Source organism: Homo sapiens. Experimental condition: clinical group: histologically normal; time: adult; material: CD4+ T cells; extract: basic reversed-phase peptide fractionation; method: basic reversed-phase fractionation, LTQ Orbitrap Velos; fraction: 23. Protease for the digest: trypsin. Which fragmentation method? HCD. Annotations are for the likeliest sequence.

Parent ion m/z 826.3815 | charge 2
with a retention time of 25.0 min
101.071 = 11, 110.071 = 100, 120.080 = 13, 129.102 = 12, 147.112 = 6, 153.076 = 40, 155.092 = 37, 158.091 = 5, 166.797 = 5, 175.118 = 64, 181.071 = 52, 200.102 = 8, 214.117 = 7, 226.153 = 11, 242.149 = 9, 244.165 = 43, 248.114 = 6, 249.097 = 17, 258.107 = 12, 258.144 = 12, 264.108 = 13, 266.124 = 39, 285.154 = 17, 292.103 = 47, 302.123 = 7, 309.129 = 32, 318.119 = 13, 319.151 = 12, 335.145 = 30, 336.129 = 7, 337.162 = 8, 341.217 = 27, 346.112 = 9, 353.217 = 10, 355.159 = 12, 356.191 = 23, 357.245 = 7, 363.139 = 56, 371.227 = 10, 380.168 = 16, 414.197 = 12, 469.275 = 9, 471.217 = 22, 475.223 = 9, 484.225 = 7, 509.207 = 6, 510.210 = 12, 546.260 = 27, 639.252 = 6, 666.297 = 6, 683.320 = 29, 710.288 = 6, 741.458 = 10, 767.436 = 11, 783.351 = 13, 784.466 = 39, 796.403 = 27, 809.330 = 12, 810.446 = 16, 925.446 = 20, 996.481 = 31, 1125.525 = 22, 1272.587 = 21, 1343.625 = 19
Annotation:
imm Q 101.071
imm H 110.071
imm F 120.080
a1 153.076
y1-NH3 158.091
y1 175.118
b1 181.071
internal QA 200.102
b2-NH3 292.103
b2 309.129
b3-NH3 363.139
b3 380.168
y4 475.223
b4-NH3 510.210
y5 546.260
b5-NH3 639.252
y6-NH3 666.297
y6 683.320
b6-NH3 710.288
y7 796.403
y8 925.446
y9 996.481
y10 1125.525
y11 1272.587
y12 1343.625
What it could be:
- (+43.01)-HQAFEAELHANADR - 0.99
Calculated monoisotopic mass: 1650.7499 Da
Share of listed intensity explained: 54%
Protein's organism: Homo sapiens